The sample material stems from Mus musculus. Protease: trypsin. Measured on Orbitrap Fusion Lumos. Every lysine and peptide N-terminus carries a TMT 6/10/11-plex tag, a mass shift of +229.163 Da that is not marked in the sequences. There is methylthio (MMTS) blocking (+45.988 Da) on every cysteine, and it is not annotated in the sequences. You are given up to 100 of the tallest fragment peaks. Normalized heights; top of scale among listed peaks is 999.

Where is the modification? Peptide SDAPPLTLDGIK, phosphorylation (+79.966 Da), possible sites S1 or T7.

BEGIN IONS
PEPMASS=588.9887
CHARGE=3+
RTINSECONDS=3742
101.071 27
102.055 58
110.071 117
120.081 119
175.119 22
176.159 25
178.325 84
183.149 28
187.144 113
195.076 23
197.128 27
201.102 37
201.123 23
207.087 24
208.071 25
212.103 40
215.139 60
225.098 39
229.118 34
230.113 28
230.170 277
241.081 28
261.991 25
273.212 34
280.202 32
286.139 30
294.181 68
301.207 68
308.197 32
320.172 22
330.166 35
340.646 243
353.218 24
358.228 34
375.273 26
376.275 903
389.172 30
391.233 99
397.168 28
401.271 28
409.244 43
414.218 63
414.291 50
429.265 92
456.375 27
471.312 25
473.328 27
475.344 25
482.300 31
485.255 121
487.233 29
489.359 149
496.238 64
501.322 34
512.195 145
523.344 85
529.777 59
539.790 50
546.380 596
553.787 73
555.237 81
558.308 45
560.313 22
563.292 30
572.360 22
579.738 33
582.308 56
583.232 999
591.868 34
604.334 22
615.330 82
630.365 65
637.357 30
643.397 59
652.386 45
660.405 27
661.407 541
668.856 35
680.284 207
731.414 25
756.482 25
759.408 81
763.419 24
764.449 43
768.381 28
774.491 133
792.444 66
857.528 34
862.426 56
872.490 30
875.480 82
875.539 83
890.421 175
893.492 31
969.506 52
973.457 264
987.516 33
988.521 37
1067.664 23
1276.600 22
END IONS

b3 at 583.232, b4 at 680.284 and b6 at 890.421 will fit S1 but will not fit T7. Site assignment: S1 (S(ph)DAPPLTLDGIK).

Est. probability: 99%
What each peak is:
internal-LT-28 187.144
internal-LT-18 197.128
internal-LD-28 201.123
internal-LT 215.139
internal-LD 229.118
intact tag 230.170
internal-LDG 286.139
internal-PPL 308.197
internal-TLD 330.166
y1 376.275
b1 397.168
internal-PPLT 409.244
b2-98 414.218
y6-18^2 429.265
b3-98 485.255
y2 489.359
b2 512.195
y3 546.380
a3 555.237
b4-98 582.308
b3 583.232
y9^2 591.868
internal-PPLTLD 637.357
y4-18 643.397
y4 661.407
b4 680.284
y5-18 756.482
y5 774.491
b6-98 792.444
y6-18 857.528
a6 862.426
y6 875.539
b6 890.421
b7-98 893.492
b7-18 973.457
y8-18 1067.664
b10 1276.600